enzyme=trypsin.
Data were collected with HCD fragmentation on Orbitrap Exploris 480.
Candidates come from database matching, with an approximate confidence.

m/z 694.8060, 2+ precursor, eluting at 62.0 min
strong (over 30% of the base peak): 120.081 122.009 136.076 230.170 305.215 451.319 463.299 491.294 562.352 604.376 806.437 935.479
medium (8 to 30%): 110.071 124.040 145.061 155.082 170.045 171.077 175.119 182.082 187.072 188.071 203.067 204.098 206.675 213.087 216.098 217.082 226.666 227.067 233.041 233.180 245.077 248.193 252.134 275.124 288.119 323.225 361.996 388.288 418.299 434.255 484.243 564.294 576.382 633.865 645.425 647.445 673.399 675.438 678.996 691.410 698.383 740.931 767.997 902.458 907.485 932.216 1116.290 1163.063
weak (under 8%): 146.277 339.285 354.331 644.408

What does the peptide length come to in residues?
A total of 9 residues.

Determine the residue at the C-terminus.
That is alanine (A).

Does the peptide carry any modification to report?
Yes. To be listed: a TMTpro tag on the N-terminus and methylthio (MMTS) blocking on C6.

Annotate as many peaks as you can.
{"204.10": "y2 +NA", "491.29": "b1 +[TMTpro]-W", "604.38": "b2 +L", "691.41": "b3 +S", "806.44": "b4 +D", "935.48": "b5 +E", "187.07": "y2-NH3", "288.12": "y3-NH3", "673.40": "b3-H2O", "463.30": "a1", "576.38": "a2", "907.49": "a5", "305.22": "cleaved tag"}

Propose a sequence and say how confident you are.
[TMTpro]-WLSDEC[Methylthio]TNA - high, 99%

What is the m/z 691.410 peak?
The peak at m/z 691.410 is b3: the first 3 residues (WLS), charge 1+.

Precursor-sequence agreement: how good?
From the calculated m/z, 694.8109, an error of -7.1 ppm follows.

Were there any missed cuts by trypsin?
Zero.